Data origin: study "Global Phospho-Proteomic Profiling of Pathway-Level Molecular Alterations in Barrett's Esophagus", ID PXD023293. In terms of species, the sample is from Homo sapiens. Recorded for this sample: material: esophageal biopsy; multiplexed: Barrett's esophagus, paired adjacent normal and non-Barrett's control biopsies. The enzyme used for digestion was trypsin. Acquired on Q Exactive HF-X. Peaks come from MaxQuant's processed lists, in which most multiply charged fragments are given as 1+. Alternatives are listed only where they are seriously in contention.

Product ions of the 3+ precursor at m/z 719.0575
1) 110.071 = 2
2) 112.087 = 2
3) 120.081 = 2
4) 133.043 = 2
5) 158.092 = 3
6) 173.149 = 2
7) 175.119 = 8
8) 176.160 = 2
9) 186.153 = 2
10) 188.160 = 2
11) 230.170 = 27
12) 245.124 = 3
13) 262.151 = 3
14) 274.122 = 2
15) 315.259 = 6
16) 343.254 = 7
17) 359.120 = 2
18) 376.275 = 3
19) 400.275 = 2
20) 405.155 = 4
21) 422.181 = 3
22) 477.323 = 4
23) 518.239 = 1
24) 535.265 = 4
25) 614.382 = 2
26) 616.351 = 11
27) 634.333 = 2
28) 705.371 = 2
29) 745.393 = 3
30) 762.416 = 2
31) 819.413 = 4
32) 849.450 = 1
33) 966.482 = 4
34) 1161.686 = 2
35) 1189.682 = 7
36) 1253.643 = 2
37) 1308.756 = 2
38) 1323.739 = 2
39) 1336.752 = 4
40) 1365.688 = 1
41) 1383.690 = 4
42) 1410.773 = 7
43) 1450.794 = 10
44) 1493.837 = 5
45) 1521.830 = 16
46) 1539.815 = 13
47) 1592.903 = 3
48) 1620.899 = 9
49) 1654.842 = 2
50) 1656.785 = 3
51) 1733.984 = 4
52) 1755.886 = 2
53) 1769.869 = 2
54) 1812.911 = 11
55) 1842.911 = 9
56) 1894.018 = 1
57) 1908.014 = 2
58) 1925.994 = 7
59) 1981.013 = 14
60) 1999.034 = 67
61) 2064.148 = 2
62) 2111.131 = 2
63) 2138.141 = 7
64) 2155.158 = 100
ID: (tmt)-LGTDESK(tmt)FNAVLC(cam)SR 99%
Calculated monoisotopic mass: 2154.1509 Da | Matched intensity: 68% | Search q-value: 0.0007
Explained peaks:
  112.09 imm. R-NH3
  120.08 imm. F
  133.04 imm. C(cam)
  158.09 y1-NH3+
  175.12 y1+
  230.17 intact tag
  245.12 y2-NH3+
  262.15 y2+
  315.26 a1+
  343.25 b1+
  400.28 b2+
  405.16 y3-NH3+
  422.18 y3+
  518.24 y4-NH3+
  535.27 y4+
  616.35 b4+
  634.33 y5+
  705.37 y6+
  745.39 b5+
  819.41 y7+
  966.48 y8+
  1161.69 a7+
  1189.68 b7+
  1308.76 a8+
  1323.74 y9+
  1336.75 b8+
  1410.77 y10+
  1450.79 b9+
  1493.84 a10+
  1521.83 b10+
  1539.82 y11+
  1592.90 a11+
  1620.90 b11+
  1654.84 y12+
  1733.98 b12+
  1755.89 y13+
  1812.91 y14+
  1894.02 b13+
  2155.16 precursor+